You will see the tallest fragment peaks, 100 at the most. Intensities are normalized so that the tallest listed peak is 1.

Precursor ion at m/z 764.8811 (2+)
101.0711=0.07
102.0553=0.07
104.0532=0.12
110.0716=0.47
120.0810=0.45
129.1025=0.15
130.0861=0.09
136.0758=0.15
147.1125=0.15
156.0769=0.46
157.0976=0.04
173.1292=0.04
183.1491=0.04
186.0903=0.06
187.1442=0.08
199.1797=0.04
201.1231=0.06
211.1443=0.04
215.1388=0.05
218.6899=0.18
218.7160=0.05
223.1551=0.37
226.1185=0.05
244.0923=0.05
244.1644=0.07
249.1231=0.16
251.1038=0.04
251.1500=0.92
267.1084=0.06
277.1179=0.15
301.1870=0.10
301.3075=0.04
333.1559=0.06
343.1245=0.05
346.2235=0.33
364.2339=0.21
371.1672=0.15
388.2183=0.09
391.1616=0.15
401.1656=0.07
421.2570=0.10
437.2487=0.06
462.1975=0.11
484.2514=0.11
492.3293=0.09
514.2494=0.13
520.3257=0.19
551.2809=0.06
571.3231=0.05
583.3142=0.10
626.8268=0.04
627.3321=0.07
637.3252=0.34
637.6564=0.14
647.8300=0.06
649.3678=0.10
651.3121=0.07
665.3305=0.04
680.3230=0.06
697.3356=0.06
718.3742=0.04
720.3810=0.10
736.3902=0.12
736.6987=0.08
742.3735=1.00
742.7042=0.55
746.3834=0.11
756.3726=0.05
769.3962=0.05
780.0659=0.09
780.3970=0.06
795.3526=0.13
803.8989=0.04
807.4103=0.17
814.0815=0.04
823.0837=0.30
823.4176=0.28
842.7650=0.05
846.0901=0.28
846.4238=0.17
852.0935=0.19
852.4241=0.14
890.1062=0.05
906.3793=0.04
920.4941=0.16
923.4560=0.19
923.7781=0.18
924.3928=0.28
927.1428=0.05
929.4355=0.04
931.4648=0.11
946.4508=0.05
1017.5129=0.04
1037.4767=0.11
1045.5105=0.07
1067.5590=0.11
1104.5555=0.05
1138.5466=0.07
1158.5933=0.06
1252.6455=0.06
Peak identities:
- 156.0769: y1 +H
- 371.1672: y3 +SQ
- 484.2514: y4 +I
- 583.3142: y5 +V
- 720.3810: y6 +H
- 807.4103: y7 +S
- 920.4941: y8 +L
- 1067.5590: y9 +F
- 1252.6455: y11 +NA
- 626.8268: y11 2+
- 277.1179: b2 +FE
- 391.1616: b3 +N
- 462.1975: b4 +A
- 1045.5105: b9
- 1158.5933: b10 +I
- 267.1084: y2-NH3
- 514.2494: b9-H2O 2+
- 249.1231: a2
- 1017.5129: a9
- 756.3726: parent-NH3 2+
- 333.1559: int(NAF)
- 437.2487: int(LSHV)
- 101.0711: immonium Q
- 102.0553: immonium E
- 110.0716: immonium H
- 120.0810: immonium F
Possible identities:
1. FENAFLSHVISQH | 0.99
Calculated mass: 1527.7470 Da
Error: +0.4 ppm
Backbone bonds with an ion: 10 of 12
Source protein: ATP synthase F(1) complex subunit alpha, mitochondrial (Atp5f1a, Q03265)
Position in protein: 507-519
Organism: Mus musculus
Cleavage: one end was not made by the enzyme
Order not fixed by the main ion series: F1-E2, S11-Q12

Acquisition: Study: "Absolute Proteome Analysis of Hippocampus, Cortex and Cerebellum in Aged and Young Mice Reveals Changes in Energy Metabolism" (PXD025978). Taxon: Mus musculus. Conditions of this sample: strain: C57BL/10J; extract: SDS lysate, MED FASP LysC and trypsin digest. Digested with trypsin. These are HCD spectra acquired on Q Exactive HF.